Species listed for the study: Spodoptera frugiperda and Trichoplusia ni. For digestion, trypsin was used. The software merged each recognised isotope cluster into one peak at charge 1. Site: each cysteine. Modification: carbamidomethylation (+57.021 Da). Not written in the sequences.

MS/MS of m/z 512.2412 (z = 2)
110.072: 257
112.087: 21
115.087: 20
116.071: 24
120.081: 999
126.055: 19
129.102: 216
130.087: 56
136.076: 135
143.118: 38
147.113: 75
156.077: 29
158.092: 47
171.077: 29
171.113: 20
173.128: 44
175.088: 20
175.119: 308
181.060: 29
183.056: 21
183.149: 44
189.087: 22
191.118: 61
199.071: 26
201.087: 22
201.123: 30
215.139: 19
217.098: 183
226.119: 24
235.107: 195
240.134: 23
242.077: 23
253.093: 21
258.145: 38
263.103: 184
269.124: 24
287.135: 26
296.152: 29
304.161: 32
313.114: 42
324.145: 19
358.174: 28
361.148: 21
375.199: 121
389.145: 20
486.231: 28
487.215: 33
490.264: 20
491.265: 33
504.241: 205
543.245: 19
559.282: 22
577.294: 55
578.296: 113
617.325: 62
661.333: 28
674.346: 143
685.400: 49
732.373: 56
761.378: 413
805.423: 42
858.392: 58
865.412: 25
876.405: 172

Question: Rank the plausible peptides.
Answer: FDSGIEAER (confidence 99%)

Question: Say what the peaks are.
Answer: Imm-R-NH3 at 112.087 | Imm-F at 120.081 | int(GI-CO) at 143.118 | y1-NH3+ at 158.092 | int(GI) at 171.113 | y1+ at 175.119 | int(EA) at 201.087 | a2+ at 235.107 | int(SGI-H2O) at 240.134 | int(SGI) at 258.145 | b2+ at 263.103 | y2-NH3+ at 287.135 | y2+ at 304.161 | y3-NH3+ at 358.174 | y3+ at 375.199 | b4-H2O+ at 389.145 | y4-H2O+ at 486.231 | y4-NH3+ at 487.215 | y4+ at 504.241 | y5+ at 617.325 | y6+ at 674.346 | y7+ at 761.378 | y8-H2O+ at 858.392 | y8+ at 876.405

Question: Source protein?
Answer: Receptor-mediated endocytosis protein 6 homolog isoform X1 (LOC118263073, A0A9R0EWY9, Spodoptera frugiperda), residues 1025 to 1033; number of other genes with the same peptide: 1.

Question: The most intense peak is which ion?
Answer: m/z 120.081 is labelled Imm-F, which refers to the immonium ion of phenylalanine.